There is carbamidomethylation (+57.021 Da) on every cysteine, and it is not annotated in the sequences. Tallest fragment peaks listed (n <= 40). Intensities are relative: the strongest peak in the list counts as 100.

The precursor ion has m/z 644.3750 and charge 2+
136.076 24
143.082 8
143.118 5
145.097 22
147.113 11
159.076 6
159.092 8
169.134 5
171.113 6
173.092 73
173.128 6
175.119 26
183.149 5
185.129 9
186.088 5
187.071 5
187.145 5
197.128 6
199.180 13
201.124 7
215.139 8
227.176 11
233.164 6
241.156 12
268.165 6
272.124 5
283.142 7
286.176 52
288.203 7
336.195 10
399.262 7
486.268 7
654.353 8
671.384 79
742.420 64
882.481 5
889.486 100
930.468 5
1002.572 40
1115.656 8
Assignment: TALLFAPANLTR, 99%
Elemental formula: C59H98N16O16 | Theoretical neutral mass: 1286.7347 Da | Share of listed intensity explained: 81% | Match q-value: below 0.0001 | Source protein: Transcriptional regulator, GntR family (Rmet_3629, Q1LH75) | Location: 177-188 | Order not shown by the fragments: T1-A2, P7-T11
Fragment annotation: 145.097 (a2), 173.092 (b2), 175.119 (y1), 185.129 (AL internal), 186.088 (AN internal), 187.145 (LT-CO internal), 197.128 (LT-H2O internal), 199.180 (LL-CO internal), 215.139 (LT internal), 227.176 (LL internal), 268.165 (b3-H2O), 283.142 (PAN internal), 286.176 (b3), 336.195 (y6++), 399.262 (b4), 486.268 (y4-NH3), 654.353 (y6-NH3), 671.384 (y6), 742.420 (y7), 889.486 (y8), 1002.572 (y9), 1115.656 (y10)

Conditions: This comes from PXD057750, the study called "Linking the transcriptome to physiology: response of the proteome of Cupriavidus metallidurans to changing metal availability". The sample analysed here came from Cupriavidus metallidurans CH34. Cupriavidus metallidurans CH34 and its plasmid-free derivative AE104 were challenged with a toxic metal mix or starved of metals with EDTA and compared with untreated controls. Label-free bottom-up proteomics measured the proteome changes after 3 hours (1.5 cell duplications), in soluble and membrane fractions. The sample: medium: Tris-buffered mineral salt medium with sodium gluconate. Proteolysis was carried out with trypsin. Fragmentation: HCD; instrument: Orbitrap Exploris 480.